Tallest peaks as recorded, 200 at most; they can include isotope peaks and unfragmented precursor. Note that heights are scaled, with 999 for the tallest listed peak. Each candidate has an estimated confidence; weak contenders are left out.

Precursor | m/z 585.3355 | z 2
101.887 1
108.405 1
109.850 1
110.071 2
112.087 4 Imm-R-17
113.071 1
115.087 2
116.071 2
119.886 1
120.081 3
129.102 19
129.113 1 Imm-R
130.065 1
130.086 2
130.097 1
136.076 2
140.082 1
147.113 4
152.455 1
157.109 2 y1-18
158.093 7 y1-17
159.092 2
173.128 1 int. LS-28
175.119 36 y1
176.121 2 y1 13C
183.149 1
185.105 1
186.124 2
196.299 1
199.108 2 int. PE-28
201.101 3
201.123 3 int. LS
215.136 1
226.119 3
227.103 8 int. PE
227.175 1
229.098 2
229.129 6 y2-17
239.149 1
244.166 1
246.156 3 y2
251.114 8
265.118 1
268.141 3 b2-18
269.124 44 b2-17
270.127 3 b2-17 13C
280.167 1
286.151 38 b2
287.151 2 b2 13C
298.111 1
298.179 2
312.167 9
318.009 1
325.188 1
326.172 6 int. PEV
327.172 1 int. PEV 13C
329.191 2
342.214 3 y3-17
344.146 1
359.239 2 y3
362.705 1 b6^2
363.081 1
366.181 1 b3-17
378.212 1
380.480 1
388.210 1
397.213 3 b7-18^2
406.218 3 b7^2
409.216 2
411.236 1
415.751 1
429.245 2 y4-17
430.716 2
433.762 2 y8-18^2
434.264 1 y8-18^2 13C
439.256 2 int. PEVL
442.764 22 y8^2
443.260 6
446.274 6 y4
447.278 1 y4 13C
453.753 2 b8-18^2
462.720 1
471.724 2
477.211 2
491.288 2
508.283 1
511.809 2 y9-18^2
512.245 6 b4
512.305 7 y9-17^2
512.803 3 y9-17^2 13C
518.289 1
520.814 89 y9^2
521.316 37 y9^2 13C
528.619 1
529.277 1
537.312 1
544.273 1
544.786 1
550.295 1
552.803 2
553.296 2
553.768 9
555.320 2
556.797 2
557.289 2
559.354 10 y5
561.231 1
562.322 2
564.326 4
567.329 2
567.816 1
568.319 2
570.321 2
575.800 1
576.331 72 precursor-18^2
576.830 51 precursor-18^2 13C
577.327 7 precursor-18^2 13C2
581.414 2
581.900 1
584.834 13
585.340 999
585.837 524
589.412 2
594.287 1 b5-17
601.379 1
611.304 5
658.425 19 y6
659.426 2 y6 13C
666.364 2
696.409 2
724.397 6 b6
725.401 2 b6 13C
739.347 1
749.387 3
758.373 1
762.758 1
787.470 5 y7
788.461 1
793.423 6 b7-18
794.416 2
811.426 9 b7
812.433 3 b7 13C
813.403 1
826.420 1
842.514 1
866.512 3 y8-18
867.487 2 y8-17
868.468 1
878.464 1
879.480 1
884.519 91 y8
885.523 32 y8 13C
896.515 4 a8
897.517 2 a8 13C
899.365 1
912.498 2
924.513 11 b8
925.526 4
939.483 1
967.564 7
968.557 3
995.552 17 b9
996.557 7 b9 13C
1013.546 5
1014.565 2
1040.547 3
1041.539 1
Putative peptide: ERPEVLSLAR, 99%
Formula: C50H88N16O16 | Monoisotopic mass: 1168.6564 Da | Error: +0.0 ppm | Matched intensity: 29% | Measured neutral mass: 1168.656 Da | Order not fixed by the main ion series: none

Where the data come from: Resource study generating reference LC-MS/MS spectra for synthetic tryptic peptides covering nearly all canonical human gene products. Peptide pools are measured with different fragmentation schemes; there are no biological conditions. Conditions of this sample: run type: standard. Peptide fragmentation: HCD. These are synthetic peptides, not a digest.